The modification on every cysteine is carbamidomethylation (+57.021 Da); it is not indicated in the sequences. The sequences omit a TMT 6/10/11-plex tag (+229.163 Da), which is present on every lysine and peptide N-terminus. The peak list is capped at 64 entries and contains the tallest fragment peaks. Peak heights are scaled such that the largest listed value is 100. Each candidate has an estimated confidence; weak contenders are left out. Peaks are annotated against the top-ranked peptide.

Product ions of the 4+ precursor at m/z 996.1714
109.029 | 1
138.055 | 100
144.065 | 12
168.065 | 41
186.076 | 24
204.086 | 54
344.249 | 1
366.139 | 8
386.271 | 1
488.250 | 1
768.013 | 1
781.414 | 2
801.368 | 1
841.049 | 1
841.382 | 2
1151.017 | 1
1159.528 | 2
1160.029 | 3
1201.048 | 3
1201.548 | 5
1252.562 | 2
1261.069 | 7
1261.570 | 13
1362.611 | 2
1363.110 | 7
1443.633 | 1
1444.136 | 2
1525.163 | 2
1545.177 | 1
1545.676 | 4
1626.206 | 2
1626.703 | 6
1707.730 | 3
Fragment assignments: no assignments
Peptide matches: not identified
Measured neutral mass: 3980.656 Da

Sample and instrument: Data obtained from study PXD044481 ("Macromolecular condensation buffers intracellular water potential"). The specimen is from Mus musculus. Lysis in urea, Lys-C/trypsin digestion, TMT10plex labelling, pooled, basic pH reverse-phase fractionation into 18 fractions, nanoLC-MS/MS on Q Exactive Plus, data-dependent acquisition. Sample details: material: primary lung fibroblasts; tmt channels: control, hypoosmotic, hyperosmotic, low temperature, high temperature (duplicates) mixed in one run. The digestion used trypsin. Fragmentation: HCD.